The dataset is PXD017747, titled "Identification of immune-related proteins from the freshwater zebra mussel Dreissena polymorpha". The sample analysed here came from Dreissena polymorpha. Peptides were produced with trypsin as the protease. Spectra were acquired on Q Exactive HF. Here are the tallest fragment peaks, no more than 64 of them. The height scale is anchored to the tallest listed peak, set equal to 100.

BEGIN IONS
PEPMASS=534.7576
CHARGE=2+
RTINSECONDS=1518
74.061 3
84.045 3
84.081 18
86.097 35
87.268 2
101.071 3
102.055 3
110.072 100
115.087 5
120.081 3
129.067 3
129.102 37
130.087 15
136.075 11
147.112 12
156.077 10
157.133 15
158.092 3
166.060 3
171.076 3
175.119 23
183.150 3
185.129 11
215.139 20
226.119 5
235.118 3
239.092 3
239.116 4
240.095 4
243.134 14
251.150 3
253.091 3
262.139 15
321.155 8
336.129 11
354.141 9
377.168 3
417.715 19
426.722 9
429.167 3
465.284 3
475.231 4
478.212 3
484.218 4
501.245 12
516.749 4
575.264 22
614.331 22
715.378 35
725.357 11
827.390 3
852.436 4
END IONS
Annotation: 175.119 y1 +R, 501.245 y3 +YY, 614.331 y4 +I, 715.378 y5 +T, 852.436 y6 +H, 426.722 y6^2+, 354.141 b3 +TDH, 158.092 y1-NH3, 321.155 y2-NH3, 484.218 y3-NH3, 417.715 y6-H2O^2+, 475.231 y7-H2O^2+, 336.129 b3-H2O, 74.061 a1, 215.139 TI internal, 239.116 HT internal, 253.091 DH internal, 86.097 L/I immonium, 110.072 H immonium, 136.075 Y immonium
ID: TDHTIYYR
Estimated confidence: firm
Elemental formula: C48H69N13O15; Calculated monoisotopic mass: 1067.5036 Da; Precursor error: -2.8 ppm; Measured neutral mass: 1067.501 Da; Order not fixed by the main ion series: T1-D2